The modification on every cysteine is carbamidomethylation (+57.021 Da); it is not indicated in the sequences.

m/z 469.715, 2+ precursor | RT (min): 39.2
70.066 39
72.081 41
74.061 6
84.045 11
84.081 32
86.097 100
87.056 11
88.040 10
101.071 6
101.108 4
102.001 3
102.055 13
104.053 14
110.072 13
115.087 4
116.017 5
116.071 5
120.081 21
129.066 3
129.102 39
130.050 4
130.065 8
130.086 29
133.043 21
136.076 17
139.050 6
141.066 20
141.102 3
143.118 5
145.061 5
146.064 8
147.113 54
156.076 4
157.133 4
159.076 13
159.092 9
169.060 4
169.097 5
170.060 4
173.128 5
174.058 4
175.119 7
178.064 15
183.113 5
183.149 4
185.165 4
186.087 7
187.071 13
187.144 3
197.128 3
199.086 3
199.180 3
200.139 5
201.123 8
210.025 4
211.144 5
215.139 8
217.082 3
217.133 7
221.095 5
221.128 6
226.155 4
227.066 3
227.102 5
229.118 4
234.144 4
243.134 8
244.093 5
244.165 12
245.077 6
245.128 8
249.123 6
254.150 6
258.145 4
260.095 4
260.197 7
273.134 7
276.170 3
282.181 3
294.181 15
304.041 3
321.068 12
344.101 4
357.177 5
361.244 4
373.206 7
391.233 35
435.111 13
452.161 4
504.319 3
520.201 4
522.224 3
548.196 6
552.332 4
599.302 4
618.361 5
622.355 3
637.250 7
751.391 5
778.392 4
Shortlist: {"CCNIPFK": "confident, 99%"}
Calculated monoisotopic mass: 937.4150 Da; Bond coverage: 6 of 6; Order not shown by the fragments: none
Peak annotations: 70.07 -> immonium P, 84.08 -> immonium K-NH3, 86.10 -> immonium L/I, 87.06 -> immonium N, 101.11 -> immonium K, 120.08 -> immonium F, 129.10 -> y1-H2O, 130.09 -> y1-NH3, 133.04 -> a1, 147.11 -> y1, 276.17 -> y2-H2O, 294.18 -> y2, 321.07 -> b2, 391.23 -> y3, 435.11 -> b3, 504.32 -> y4, 520.20 -> a4, 548.20 -> b4, 618.36 -> y5, 778.39 -> y6

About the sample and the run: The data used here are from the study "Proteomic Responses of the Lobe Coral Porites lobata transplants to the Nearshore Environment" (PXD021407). Sample species: Porites lobata. Conditions of this sample: material: coral fragment; extract: host S9 post-mitochondrial protein fraction, tryptic digest. The proteins were cleaved with trypsin. Run on Q Exactive, fragmented with HCD.